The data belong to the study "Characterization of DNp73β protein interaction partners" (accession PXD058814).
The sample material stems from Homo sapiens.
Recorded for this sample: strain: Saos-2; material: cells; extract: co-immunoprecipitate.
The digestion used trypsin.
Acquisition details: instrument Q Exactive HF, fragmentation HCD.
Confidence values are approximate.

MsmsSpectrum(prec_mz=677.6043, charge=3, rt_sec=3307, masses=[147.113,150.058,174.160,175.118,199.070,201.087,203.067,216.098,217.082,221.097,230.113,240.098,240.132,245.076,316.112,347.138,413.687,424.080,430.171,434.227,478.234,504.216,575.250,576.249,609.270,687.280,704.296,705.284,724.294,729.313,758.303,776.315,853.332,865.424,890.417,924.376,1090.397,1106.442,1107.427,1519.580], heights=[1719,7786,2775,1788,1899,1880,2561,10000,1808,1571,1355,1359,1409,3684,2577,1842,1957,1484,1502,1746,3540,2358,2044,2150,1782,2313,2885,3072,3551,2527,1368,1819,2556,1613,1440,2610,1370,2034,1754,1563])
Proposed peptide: SQMTQEASDEAEDMKEAM 99%
Calculated monoisotopic mass: 2029.7915 Da | Intensity explained: 68% | Organism: Homo sapiens | Precursor neutral mass: 2029.791 Da | Order taken from the database: S1-Q2, T4-Q5, S8-E10, K15-E16
Annotation: 150.058 -> y1, 221.097 -> y2, 478.234 -> y4, 609.270 -> y5, 724.294 -> y6, 853.332 -> y7, 924.376 -> y8, 216.098 -> b2, 347.138 -> b3, 576.249 -> b5, 705.284 -> b6, 776.315 -> b7, 1107.427 -> b10, 199.070 -> b2-NH3, 430.171 -> b4-H2O, 687.280 -> b6-H2O, 758.303 -> b7-H2O, 1090.397 -> b10-NH3, 201.087 -> EA internal, 203.067 -> SD internal, 217.082 -> DE-CO internal, 230.113 -> TQ internal, 245.076 -> DE internal, 316.112 -> DEA internal